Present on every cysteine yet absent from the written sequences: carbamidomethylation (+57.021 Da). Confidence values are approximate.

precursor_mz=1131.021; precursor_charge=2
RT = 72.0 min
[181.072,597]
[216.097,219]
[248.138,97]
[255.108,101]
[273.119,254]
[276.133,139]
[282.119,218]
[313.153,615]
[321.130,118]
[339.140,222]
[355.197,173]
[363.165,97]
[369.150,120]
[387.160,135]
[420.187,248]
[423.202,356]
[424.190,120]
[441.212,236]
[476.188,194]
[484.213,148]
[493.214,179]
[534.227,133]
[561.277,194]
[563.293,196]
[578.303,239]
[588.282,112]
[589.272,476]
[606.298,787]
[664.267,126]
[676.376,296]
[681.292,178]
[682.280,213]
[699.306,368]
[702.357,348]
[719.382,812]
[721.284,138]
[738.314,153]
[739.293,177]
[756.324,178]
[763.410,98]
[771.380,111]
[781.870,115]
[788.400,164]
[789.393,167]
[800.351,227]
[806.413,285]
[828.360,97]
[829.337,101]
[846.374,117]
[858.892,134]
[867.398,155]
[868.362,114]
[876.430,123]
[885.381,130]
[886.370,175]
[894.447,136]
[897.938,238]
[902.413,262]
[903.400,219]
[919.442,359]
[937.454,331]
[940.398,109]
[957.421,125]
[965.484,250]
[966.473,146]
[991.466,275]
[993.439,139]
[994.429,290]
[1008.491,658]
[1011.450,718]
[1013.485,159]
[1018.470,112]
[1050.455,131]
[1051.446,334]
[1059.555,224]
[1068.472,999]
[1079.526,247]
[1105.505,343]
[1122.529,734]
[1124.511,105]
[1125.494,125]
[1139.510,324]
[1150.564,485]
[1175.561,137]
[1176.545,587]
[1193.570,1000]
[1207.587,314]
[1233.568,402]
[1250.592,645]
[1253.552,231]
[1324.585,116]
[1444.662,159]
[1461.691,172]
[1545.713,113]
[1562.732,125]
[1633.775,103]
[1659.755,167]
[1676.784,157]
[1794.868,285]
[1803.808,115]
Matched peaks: 313.153 [y2], 441.212 [y3], 699.306 [y6], 800.351 [y7], 1011.450 [y9], 1068.472 [y10], 1139.510 [y11], 1253.552 [y12], 1324.585 [y13], 181.072 [b1], 282.119 [b2], 339.140 [b3], 493.214 [b5], 606.298 [b6], 719.382 [b7], 806.413 [b8], 937.454 [b9], 1008.491 [b10], 1122.529 [b11], 1193.570 [b12], 1250.592 [b13], 1461.691 [b15], 1562.732 [b16], 781.870 [b16^2], 1676.784 [b17], 867.398 [b18^2], 423.202 [y3-H2O], 424.190 [y3-NH3], 681.292 [y6-H2O], 682.280 [y6-NH3], 993.439 [y9-H2O], 994.429 [y9-NH3], 1050.455 [y10-H2O], 1051.446 [y10-NH3], 321.130 [b3-H2O], 588.282 [b6-H2O], 788.400 [b8-H2O], 919.442 [b9-H2O], 1105.505 [b11-NH3], 1175.561 [b12-H2O], 1176.545 [b12-NH3], 1233.568 [b13-NH3], 1444.662 [b15-NH3], 1545.713 [b16-NH3], 1659.755 [b17-NH3], 858.892 [b18-NH3^2], 1803.808 [b19-NH3], 902.413 [b19-NH3^2], 578.303 [a6], 216.097 [int. NT], 248.138 [int. QF-CO], 255.108 [int. TNG-H2O], 273.119 [int. TNG], 276.133 [int. QF], 363.165 [int. SQF], 387.160 [int. NTNG], 420.187 [int. GSQF], 484.213 [int. PNTNG]
Proposed peptide: (+43.01)-HTGPGILSMANAGPNTNGSQFF [0.99]
Bond coverage: 18 of 21 | From protein: Peptidyl-prolyl cis-trans isomerase A (PPIA, P62937) | Species: Homo sapiens

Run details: The sample was obtained from Homo sapiens. Recorded for this sample: strain: BT-474; material: cultured breast cancer cells; extract: full proteome, hydrophilic strong anion exchange fractionation; fraction: 5. Ion dissociation was performed by HCD.